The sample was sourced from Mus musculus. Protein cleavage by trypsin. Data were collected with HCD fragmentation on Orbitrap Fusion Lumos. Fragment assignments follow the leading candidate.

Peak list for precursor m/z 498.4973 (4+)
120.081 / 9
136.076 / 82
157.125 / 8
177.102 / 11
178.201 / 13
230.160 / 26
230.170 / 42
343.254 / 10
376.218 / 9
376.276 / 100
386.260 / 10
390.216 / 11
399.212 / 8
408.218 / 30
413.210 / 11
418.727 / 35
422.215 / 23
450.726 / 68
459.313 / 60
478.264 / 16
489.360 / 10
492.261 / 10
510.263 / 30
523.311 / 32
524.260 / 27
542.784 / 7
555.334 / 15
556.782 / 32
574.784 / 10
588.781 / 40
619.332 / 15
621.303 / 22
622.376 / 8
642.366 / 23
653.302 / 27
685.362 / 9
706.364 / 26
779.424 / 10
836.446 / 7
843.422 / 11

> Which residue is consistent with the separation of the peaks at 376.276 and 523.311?
The separation is 147.035, consistent with methionine (M) with oxidation at residue mass 147.035.

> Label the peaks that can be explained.
376.28	y1+ +K[+229.1629]
523.31	y2+ +M[+15.9949]
574.78	y7++
343.25	b1+ +[+229.1629]-L
619.33	b3+ +M[+15.9949]E
706.36	b4+ +S
843.42	b5+ +H
422.22	b5++
450.73	b6++ +G
524.26	b7++ +F
588.78	b8++ +E
653.30	b9++ +E
459.31	y2-CH4SO+
622.38	y3-CH4SO+
555.33	b3-CH4SO+
642.37	b4-CH4SO+
779.42	b5-CH4SO+
413.21	b5-H2O++
836.45	b6-CH4SO+
120.08	imm(F)
136.08	imm(Y)
230.17	whole tag

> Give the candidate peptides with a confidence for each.
1. [+229.1629]-LM[+15.9949]ESHGFEEYM[+15.9949]K[+229.1629], 0.99

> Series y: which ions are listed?
y1, y2 and y7.

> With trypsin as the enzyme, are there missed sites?
No.

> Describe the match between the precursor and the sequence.
The deviation from the calculated m/z of 498.4968 is +1.0 ppm.

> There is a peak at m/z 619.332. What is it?
The ion b3+ gives the peak at m/z 619.332; it corresponds to the first 3 residues (LME), charge 1+.